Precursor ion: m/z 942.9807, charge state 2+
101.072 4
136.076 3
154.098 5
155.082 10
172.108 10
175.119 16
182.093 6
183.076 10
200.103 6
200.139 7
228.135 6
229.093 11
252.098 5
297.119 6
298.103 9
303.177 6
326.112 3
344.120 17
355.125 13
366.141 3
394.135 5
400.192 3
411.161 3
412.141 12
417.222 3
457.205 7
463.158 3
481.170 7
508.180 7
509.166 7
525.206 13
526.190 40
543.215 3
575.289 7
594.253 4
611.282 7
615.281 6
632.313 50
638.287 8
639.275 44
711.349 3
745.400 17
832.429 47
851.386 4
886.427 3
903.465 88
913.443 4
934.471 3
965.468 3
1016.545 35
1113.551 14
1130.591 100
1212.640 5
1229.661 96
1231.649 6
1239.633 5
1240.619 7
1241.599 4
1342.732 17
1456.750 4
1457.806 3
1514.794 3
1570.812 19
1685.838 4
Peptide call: QADGGNIVNIASIGGTNGAR, probability 99%
Modifications: none
Precursor error: +1.0 ppm
Bonds covered: 14 of 19
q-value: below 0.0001
Protein match: Oxidoreductase, short chain dehydrogenase/reductase family protein (FUT82_04375, A0A0B7GW07)
Location: 132-151
Precursor neutral mass: 1883.947 Da
Order not fixed by the main ion series: Q1-A2, G4-N6, G15-T16, G18-A19
What each peak is: a1+ = 101.072, a2+ = 172.108, y1+ = 175.119, b2-H2O+ = 182.093, b2-NH3+ = 183.076, b2+ = 200.103, internal NI-CO = 200.139, internal NI = 228.135, internal GGN = 229.093, b3-H2O+ = 297.119, b3-NH3+ = 298.103, y3+ = 303.177, internal DGGN = 344.120, b4-NH3+ = 355.125, y4-NH3+ = 400.192, b5-H2O+ = 411.161, b5-NH3+ = 412.141, y4+ = 417.222, b6-H2O+ = 525.206, b6-NH3+ = 526.190, b6+ = 543.215, y6+ = 575.289, y7-NH3+ = 615.281, y7+ = 632.313, b7-H2O+ = 638.287, b7-NH3+ = 639.275, y8+ = 745.400, y9+ = 832.429, y10-NH3+ = 886.427, y10+ = 903.465, p-NH3++ = 934.471, b10-NH3+ = 965.468, y11+ = 1016.545, y12-NH3+ = 1113.551, y12+ = 1130.591, y13-NH3+ = 1212.640, y13+ = 1229.661, y14+ = 1342.732, y17+ = 1570.812, y18+ = 1685.838

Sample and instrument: enzyme=trypsin. Acquired on Q Exactive.